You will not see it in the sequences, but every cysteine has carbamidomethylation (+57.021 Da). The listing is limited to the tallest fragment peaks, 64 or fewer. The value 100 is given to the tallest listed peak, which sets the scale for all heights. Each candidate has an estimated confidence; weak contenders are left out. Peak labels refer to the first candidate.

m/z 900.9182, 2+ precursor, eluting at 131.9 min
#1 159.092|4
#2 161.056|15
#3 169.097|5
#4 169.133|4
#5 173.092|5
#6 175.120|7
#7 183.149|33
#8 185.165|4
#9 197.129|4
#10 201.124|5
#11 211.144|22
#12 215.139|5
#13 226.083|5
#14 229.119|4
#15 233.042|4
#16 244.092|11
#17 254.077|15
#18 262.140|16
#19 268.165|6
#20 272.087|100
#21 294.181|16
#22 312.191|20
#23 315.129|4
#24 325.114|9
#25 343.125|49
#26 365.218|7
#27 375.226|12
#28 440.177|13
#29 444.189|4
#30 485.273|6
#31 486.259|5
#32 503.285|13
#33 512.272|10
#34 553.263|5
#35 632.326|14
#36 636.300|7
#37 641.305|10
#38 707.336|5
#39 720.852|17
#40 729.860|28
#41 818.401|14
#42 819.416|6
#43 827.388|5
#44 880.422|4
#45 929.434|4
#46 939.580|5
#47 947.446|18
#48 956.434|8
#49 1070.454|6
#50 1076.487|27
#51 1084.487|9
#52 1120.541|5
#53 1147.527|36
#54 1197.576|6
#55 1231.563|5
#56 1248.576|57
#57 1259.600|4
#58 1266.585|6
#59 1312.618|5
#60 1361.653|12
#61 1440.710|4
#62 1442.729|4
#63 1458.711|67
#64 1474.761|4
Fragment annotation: immonium W = 159.092 | internal AP = 169.097 | internal TA = 173.092 | internal PL-CO = 183.149 | internal LT-H2O = 197.129 | internal ID-CO = 201.124 | internal PL = 211.144 | internal LT = 215.139 | internal ID = 229.119 | a2 = 244.092 | b2-H2O = 254.077 | y2 = 262.140 | b2 = 272.087 | internal PLT-H2O = 294.181 | internal PLT = 312.191 | a3 = 315.129 | b3-H2O = 325.114 | b3 = 343.125 | y3 = 375.226 | b4 = 440.177 | internal WEQ = 444.189 | y4-H2O = 485.273 | y4-NH3 = 486.259 | y4 = 503.285 | internal PLTAE = 512.272 | b5 = 553.263 | y5 = 632.326 | b6-H2O = 636.300 | b7-H2O = 707.336 | y12-H2O 2+ = 720.852 | y12 2+ = 729.860 | y6 = 818.401 | y7-H2O = 929.434 | y7 = 947.446 | y8 = 1076.487 | y9 = 1147.527 | y10 = 1248.576 | y11 = 1361.653 | y12-H2O = 1440.710 | y12 = 1458.711
Sequence: [+27.9949]-DQAPLTAEEWEQIDK
Chance of being right: 85%
Runners-up: none in contention
Elemental formula: C78H117N19O30 | Precursor mass error: +0.3 ppm | Explained intensity: 83% | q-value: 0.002 | Taxon: Aquifex aeolicus | Precursor neutral mass: 1799.822 Da | Order not fixed by the main ion series: D1-Q2, D14-K15

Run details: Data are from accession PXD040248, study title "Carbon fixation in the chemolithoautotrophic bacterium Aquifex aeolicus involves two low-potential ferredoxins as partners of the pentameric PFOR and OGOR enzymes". Taxonomy: Aquifex aeolicus. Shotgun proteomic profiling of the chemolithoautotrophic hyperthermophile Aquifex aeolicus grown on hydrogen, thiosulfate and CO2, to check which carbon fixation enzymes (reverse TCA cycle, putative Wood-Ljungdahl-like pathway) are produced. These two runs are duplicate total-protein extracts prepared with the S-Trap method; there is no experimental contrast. Sample conditions: strain: VF5; material: cells; medium: SME mineral medium with thiosulfate under H2/CO2; time: late exponential phase; extract: total protein extract (5% SDS), S-Trap digestion. Digestion was done with trypsin. The instrument in this experiment was Q Exactive; ions were fragmented by HCD.